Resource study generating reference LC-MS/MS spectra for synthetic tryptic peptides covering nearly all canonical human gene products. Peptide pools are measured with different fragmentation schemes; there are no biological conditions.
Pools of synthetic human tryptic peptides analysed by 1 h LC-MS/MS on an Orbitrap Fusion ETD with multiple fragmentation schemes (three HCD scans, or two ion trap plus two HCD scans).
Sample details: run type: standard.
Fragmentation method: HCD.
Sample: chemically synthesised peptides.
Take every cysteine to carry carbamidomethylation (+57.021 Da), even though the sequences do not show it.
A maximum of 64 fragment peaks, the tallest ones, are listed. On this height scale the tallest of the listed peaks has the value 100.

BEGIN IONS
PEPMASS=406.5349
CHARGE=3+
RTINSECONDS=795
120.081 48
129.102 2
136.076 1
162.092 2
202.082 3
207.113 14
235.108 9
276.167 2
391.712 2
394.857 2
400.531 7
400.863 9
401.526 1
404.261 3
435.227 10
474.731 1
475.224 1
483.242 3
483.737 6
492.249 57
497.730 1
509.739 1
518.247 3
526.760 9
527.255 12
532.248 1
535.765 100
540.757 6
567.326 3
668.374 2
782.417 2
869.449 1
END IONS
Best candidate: FSNSNTYKTR (confidence 99%)
Modifications: none
Molecular formula: C52H80N16O18
Error: -0.6 ppm
Matched intensity: 93%
Cleavages seen: 8 of 9
Precursor neutral mass: 1216.583 Da
Annotated peaks:
| m/z | ion |
|---|---|
| 120.08 | immonium F |
| 136.08 | immonium Y |
| 202.08 | internal-SN |
| 207.11 | a2 |
| 235.11 | b2 |
| 276.17 | y2 |
| 391.71 | y6++ |
| 400.53 | precursor-H2O+++ |
| 400.86 | precursor-NH3+++ |
| 404.26 | y3 |
| 435.23 | y7++ |
| 483.24 | y8-H2O++ |
| 483.74 | y8-NH3++ |
| 492.25 | y8++ |
| 526.76 | y9-H2O++ |
| 527.26 | y9-NH3++ |
| 535.77 | y9++ |
| 567.33 | y4 |
| 668.37 | y5 |
| 782.42 | y6 |
| 869.45 | y7 |